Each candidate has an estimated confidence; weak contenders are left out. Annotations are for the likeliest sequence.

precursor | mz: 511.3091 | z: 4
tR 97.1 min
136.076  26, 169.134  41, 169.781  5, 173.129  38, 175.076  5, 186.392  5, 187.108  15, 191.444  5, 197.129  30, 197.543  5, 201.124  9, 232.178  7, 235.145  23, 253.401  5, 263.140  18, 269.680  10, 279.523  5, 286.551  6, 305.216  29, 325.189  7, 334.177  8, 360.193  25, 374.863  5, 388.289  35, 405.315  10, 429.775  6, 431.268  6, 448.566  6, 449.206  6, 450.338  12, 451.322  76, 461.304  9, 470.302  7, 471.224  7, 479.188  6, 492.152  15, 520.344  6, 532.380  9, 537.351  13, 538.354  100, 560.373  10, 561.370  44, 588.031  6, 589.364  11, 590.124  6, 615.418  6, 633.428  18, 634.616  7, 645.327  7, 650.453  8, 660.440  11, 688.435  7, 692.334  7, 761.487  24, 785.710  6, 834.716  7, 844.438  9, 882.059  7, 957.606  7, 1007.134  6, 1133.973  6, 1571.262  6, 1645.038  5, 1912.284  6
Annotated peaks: y1 = 451.322, y2 = 538.354, y2^2 = 269.680, b2 = 201.124, b3 = 633.428, b4 = 761.487, b5^2 = 429.775, b6 = 957.606, y2-H2O = 520.344, b3-H2O = 615.418, b6-H2O^2 = 470.302, a2 = 173.129, QPV internal = 325.189, YVA internal = 334.177, PVY internal = 360.193, YVAD internal = 449.206, PVYVAD internal = 645.327, VK(+304.21)Q internal = 660.440, immonium Y = 136.076, tag ion = 305.216
Call: TVK(+304.21)QPVYVADVSK(+304.21)
Match probability: 99%
Formula: C81[13C]14H158N18[15N]4O26; Mass error: +0.2 ppm; Explained intensity: 47%; Protein match: NADH dehydrogenase [ubiquinone] 1 alpha subcomplex subunit 9, mitochondrial (Ndufa9, Q9DC69); Residues: 235-247; Order taken from the database: T1-V2, Y7-V11

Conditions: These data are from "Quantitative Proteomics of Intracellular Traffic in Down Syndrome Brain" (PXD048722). Species: Mus musculus. The sample: strain: Ts65Dn x B6C3F1 offspring; material: cerebral cortex synaptic fraction; extract: Triton-insoluble synaptic fraction. Cleavage enzyme: trypsin. The instrument in this experiment was Orbitrap Fusion.